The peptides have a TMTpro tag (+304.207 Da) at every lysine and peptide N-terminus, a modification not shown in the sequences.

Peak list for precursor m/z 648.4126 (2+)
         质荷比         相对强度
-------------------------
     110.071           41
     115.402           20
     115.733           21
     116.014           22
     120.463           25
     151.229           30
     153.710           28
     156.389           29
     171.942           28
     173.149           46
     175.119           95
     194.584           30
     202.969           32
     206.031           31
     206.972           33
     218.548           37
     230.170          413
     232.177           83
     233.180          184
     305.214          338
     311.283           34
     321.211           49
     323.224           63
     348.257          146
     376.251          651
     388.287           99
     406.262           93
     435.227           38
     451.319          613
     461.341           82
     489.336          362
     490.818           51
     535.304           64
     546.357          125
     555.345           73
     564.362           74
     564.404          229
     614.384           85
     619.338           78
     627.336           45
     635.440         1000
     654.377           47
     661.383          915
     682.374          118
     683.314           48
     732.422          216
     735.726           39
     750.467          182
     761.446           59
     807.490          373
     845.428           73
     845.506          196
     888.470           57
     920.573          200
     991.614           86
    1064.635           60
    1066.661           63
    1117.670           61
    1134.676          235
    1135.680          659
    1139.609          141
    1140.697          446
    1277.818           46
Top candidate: AIGN(deam)ALK
Posterior probability: 99%
Theoretical neutral mass: 1294.8106 Da | Share of listed intensity explained: 57% | Bond coverage: 6 of 6 | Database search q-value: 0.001 | Protein match: ATP synthase peripheral stalk subunit d, mitochondrial (Atp5pd, Q9DCX2) | Location: 26-32 | Protein's organism: Mus musculus | Neutral mass: 1294.811 Da
Peaks accounted for: 305.214 (intact tag), 348.257 (a1), 376.251 (b1), 451.319 (y1), 461.341 (a2), 489.336 (b2), 546.357 (b3), 564.404 (y2), 635.440 (y3), 661.383 (b4), 732.422 (b5), 750.467 (y4), 807.490 (y5), 845.506 (b6), 920.573 (y6)

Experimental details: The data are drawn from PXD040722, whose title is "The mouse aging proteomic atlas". Sampled organism(s): Mus musculus. Sample details: strain: C57BL/6J; genotype: wild type; mixed in run: ages 6, 15, 24 and 30 months. Digestion was done with trypsin. Analysis was carried out on Orbitrap Fusion Lumos.